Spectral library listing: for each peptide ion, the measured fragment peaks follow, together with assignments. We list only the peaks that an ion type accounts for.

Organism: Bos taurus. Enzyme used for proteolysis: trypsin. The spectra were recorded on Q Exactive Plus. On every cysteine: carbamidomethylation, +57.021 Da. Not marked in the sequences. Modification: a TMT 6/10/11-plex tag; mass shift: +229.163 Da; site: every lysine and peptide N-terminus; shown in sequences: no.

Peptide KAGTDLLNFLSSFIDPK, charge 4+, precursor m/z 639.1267
120.081 100 imm. F
230.169 14 tag ion
233.165 6 int FL-CO
237.167 13 y2^2
261.159 4 int FL
376.276 18 y1
466.284 45 b5^2
473.328 93 y2
522.826 31 b6^2
579.367 33 b7^2
588.355 12 y3
636.389 87 b8^2
709.922 34 b9^2
766.461 6 b10^2
801.475 3 b11-NH3^2
809.981 4 b11^2
844.492 4 b12-H2O^2
844.986 5 b12-NH3^2
931.558 3 b5
1044.643 4 b6
1271.778 3 b8
P(correct): 99%

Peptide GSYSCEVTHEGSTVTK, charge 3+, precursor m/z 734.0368
102.055 10 imm. E
110.071 100 imm. H
133.043 5 imm. C(cam)
211.120 4 int TH-CO
230.170 21 tag ion
239.113 14 int TH
267.108 9 int HE
368.155 4 int THE
374.224 7 b2
376.275 16 y1
477.323 27 y2
537.288 8 b3
544.300 8 y8^2
576.392 10 y3
616.780 4 b9-H2O^2
624.318 13 b4
625.787 6 b9^2
677.438 9 y4
690.306 9 b10^2
718.818 5 b11^2
728.035 6 precursor-H2O^3
756.354 6 a5
764.470 8 y5
784.347 13 b5
803.854 5 b13-H2O^2
821.491 33 y6
885.396 12 a6
913.391 39 b6
932.531 5 y7-H2O
950.533 20 y7
984.464 7 a7
1012.458 17 b7
1095.497 10 b8-H2O
1113.505 21 b8
P(correct): 99%

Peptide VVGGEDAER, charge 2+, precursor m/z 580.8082
102.055 6 imm. E
112.087 5 imm. R-NH3
158.092 11 y1-NH3
175.119 43 y1
230.170 100 tag ion
301.244 15 a1
329.237 17 b1
375.197 29 y3
428.307 5 b2
490.225 5 y4
571.798 59 precursor-H2O^2
671.392 6 b5
733.312 5 y7
786.424 20 b6
832.373 11 y8
P(correct): 99%

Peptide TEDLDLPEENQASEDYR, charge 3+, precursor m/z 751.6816
101.071 4 imm. Q
102.055 5 imm. E
136.075 8 imm. Y
158.092 4 y1-NH3
175.119 16 y1
199.107 17 int PE-CO
227.102 24 int PE
230.170 30 tag ion
321.155 5 y2-NH3
338.182 63 y2
356.145 10 int PEE
453.212 4 y3
460.261 5 b2
470.186 4 int PEEN
575.286 28 b3
669.282 15 y5
688.367 8 b4
740.321 15 y6
803.397 100 b5
868.380 5 y7
888.485 6 a6
916.482 26 b6
982.420 8 y8
1111.461 7 y9
1240.507 4 y10
1337.560 7 y11
P(correct): 99%